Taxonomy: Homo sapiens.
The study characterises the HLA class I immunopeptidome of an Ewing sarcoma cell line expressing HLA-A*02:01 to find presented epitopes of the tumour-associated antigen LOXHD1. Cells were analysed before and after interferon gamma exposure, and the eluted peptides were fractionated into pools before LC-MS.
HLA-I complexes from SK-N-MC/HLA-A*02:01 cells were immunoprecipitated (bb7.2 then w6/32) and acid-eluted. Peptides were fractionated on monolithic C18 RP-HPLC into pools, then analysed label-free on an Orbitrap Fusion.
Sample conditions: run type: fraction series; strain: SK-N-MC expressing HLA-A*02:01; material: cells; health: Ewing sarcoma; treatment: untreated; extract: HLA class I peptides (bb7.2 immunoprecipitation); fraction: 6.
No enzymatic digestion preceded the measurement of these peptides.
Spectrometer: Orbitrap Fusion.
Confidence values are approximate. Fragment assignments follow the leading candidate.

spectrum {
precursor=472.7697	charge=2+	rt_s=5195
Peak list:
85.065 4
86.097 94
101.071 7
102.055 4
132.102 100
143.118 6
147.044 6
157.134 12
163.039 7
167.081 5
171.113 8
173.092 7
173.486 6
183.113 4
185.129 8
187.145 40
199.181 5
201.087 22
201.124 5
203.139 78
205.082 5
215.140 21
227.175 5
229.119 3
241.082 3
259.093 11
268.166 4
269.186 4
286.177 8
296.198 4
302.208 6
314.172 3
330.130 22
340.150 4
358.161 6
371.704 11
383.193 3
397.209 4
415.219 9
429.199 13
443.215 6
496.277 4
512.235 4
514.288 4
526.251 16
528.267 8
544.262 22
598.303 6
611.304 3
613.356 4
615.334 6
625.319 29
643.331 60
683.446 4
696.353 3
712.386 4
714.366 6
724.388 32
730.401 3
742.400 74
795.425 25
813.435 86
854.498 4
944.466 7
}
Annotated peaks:
132.102: y(1)
86.097: imm. L/I
813.435: b(8)
203.139: y(2)
742.400: b(7)
643.331: b(6)
187.145: a(2)
724.388: b(7)-H2O
625.319: b(6)-H2O
795.425: b(8)-H2O
544.262: b(5)
201.087: int AE
330.130: int AEE
215.140: b(2)
526.251: b(5)-H2O
429.199: int AEEV
259.093: int EE
415.219: b(4)
171.113: int VA
185.129: y(2)-H2O
286.177: b(3)
173.092: int AE-CO
358.161: int EEV
302.208: y(3)
443.215: int LAEE
615.334: a(6)
143.118: int VA-CO
201.124: int EV-CO
397.209: b(4)-H2O
102.055: imm. E
268.166: b(3)-H2O
712.386: y(7)-H2O
340.150: int EEV-H2O
241.082: int EE-H2O
730.401: y(7)
229.119: int EV
314.172: int LAE
Proposed sequence: TLAEEVVAL (99%)
Modifications: none
Elemental formula: C42H73N9O15
Calculated monoisotopic mass: 943.5226 Da
Precursor error: +2.4 ppm
Measured neutral mass: 943.525 Da
Residues whose order the peaks leave open: T1-L2